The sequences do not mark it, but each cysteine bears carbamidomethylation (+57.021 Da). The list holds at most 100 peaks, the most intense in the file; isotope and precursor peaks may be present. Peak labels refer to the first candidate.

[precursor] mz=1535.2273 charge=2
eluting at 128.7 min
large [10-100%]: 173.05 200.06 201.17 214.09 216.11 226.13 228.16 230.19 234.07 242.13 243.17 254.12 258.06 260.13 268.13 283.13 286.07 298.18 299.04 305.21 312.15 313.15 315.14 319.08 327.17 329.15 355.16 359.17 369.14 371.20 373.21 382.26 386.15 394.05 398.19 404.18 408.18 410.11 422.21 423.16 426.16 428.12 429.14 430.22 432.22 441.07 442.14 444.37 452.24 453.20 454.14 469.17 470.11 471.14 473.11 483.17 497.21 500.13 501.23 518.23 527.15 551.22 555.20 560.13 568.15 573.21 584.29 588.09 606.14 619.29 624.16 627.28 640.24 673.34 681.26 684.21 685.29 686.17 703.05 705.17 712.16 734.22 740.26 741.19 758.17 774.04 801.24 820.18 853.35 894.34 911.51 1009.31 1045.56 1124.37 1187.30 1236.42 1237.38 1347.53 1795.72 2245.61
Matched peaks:
mz,ion
234.07,y(2) +SK
305.21,y(3) +A
404.18,y(4) +V
518.23,y(5) +N
619.29,y(6) +T
734.22,y(7) +D
894.34,y(8) +C
1009.31,y(9) +D
1236.42,y(11) +LN
1795.72,y(16)
173.05,b(2) +TA
260.13,b(3) +S
373.21,b(4) +L
242.13,b(3)-H2O
355.16,b(4)-H2O
426.16,b(5)-H2O
555.20,b(6)-NH3
684.21,b(7)-NH3
740.26,b(8)-H2O
673.34,a(7)
741.19,b(8)-H2O iso1
What it could be:
#1 TASLAQEGATSSAVGFNIQLNDCDTNVASK (prob. 98%)
Chemical formula: C126H205N37O50S
Calculated monoisotopic mass: 3068.4357 Da
Mass error: +1.4 ppm
Intensity explained: 28%
Backbone bonds with an ion: 13 of 29
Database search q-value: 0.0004
Protein match: Type-1 fimbrial protein, A chain (fimA, P04128)
Taxon: Escherichia coli
Order not shown by the fragments: T1-A2, A5-V14, G15-Q19, L20-N21, S29-K30

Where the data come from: The sample material stems from Escherichia coli. Sample conditions: material: cells. enzyme=trypsin. The spectra were recorded on Orbitrap Fusion Lumos. MS2 resolution: low (0.5 m/z tolerance).